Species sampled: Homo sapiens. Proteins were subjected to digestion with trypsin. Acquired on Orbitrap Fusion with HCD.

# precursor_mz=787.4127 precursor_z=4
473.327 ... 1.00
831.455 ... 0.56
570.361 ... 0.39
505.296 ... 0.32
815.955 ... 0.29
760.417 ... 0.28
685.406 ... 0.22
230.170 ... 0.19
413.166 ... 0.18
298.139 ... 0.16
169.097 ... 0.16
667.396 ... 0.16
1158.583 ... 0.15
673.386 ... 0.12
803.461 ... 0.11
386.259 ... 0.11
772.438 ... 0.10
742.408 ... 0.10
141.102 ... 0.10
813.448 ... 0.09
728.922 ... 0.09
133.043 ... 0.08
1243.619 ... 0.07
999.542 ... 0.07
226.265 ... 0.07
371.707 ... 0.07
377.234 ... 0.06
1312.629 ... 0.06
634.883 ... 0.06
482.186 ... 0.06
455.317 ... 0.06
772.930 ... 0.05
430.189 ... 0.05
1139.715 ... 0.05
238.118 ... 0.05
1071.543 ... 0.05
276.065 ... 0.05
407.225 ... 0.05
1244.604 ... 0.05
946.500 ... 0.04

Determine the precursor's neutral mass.
3145.622 Da, found by subtracting 1.00728 from the m/z and multiplying the difference by 4.

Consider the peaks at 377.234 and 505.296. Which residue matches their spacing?
The match is glutamine (Q): gap 128.062, residue mass 128.059.

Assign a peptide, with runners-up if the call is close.
(+229.16)-FQPASAPAEDC(+57.02)ISSSTEPK(+229.16)PDPK(+229.16)
Est. probability: 0.99

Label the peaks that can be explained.
133.043 is C(cam) immonium, 141.102 is int. PA-28, 169.097 is int. PA, 230.170 is cleaved tag, 276.065 is int. DC(+57.02), 298.139 is int. PAE, 377.234 is b1, 413.166 is int. PAED, 455.317 is y2-18, 473.327 is y2, 505.296 is b2, 570.361 is y6^2+, 634.883 is y7^2+, 667.396 is y4-18, 673.386 is b4, 685.406 is y4, 728.922 is y9^2+, 742.408 is b5-18, 760.417 is b5, 772.438 is y10^2+, 803.461 is a6, 813.448 is b6-18, 815.955 is y11^2+, 831.455 is b6, 999.542 is b8, 1139.715 is y6, 1158.583 is y17^2+, 1243.619 is b10

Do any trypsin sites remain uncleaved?
None were missed.

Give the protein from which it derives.
Cytoskeleton-associated protein 5 (CKAP5, Q14008), residues 1103 to 1125.

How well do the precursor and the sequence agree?
The calculated m/z is 787.4125, so the error is +0.2 ppm.

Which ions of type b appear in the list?
b1, b2, b4, b5, b6, b8 and b10.